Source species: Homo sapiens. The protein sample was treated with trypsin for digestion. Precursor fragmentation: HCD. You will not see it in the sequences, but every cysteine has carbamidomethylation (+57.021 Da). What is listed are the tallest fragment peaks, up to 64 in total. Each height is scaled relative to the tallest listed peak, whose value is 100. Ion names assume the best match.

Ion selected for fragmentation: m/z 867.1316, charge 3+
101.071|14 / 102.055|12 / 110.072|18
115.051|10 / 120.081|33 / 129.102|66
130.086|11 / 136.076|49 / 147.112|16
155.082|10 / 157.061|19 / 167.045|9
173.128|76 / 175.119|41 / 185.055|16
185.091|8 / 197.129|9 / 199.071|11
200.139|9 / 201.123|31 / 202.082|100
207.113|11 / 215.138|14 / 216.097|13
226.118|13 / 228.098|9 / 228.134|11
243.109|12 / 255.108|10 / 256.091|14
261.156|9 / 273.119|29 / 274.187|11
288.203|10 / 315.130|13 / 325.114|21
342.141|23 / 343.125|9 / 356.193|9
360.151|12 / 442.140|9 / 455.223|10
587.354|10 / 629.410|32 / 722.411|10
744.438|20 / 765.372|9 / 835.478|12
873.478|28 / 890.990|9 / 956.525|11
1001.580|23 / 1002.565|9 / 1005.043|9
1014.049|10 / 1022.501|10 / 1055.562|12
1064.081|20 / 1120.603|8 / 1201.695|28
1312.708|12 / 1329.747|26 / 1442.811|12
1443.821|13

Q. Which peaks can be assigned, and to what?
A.
175.119,y1
274.187,y2
629.410,y5
744.438,y6
873.478,y7
1001.580,y8
1201.695,y10
1329.747,y11
835.478,y14^2+
956.525,y16^2+
1064.081,y18^2+
202.082,b2
273.119,b3
360.151,b4
1312.708,y11-17
890.990,y15-17^2+
1005.043,y17-17^2+
1055.562,y18-17^2+
185.055,b2-17
255.108,b3-18
256.091,b3-17
342.141,b4-18
343.125,b4-17
455.223,b5-18
173.128,internal-SL-28
197.129,internal-LT-18
200.139,internal-NL-28
201.123,internal-SL
215.138,internal-LT
216.097,internal-TN
228.134,internal-NL
243.109,internal-NQ
356.193,internal-QNL
101.071,Imm-Q
102.055,Imm-E

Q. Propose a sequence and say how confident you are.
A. SNASLTNNQNLIQSLKEDLNKVR (almost certain, 99%)

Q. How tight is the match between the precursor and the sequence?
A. Against the calculated m/z of 867.1315, the error is +0.2 ppm.